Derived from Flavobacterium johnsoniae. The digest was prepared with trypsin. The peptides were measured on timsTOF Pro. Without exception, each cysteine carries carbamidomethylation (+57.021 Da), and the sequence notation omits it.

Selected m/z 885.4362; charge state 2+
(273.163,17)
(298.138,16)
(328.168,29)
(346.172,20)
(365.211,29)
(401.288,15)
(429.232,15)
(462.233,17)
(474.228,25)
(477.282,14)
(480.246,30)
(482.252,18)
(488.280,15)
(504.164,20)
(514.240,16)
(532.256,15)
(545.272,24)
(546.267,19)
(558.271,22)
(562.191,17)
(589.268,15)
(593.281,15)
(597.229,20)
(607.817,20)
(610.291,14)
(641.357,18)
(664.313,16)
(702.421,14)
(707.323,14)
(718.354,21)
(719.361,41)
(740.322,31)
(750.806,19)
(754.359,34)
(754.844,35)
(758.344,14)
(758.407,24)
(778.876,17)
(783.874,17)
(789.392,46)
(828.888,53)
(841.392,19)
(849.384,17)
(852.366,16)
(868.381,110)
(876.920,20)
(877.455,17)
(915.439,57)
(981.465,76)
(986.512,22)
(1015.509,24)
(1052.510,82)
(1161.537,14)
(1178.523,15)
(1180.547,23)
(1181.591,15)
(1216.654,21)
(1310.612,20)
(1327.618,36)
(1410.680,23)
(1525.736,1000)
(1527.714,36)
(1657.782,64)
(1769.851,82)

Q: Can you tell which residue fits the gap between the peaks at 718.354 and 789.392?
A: The interval measures 71.038 and matches alanine (A), residue mass 71.037.

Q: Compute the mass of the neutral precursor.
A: 1768.858 Da, calculated as (m/z − 1.00728) × 2.

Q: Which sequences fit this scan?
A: IMPTFQALQMEDFAK (99%)

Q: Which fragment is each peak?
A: 1525.74 y13, 868.38 y7, 1769.85 precursor, 1052.51 y9, 981.47 y8, 828.89 y14²⁺, 789.39 b7, 1327.62 y11, 754.84 y13-NH3²⁺, 754.36 y13-H2O²⁺, 740.32 y6, 480.25 y4, 365.21 y3, 545.27 int(PTFQA), 1410.68 y12-H2O, 1180.55 y10, 718.35 b6, 876.92 precursor-NH3²⁺, 346.17 int(PTF), 1310.61 y11-NH3, 462.23 y4-H2O, 664.31 y11²⁺

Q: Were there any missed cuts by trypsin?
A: Missed cleavages: none.

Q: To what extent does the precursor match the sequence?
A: A theoretical m/z of 885.4337 puts the error at +2.8 ppm.

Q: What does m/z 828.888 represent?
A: What appears at m/z 828.888 is y14²⁺, namely the last 14 residues (MPTFQALQMEDFAK), charge 2+.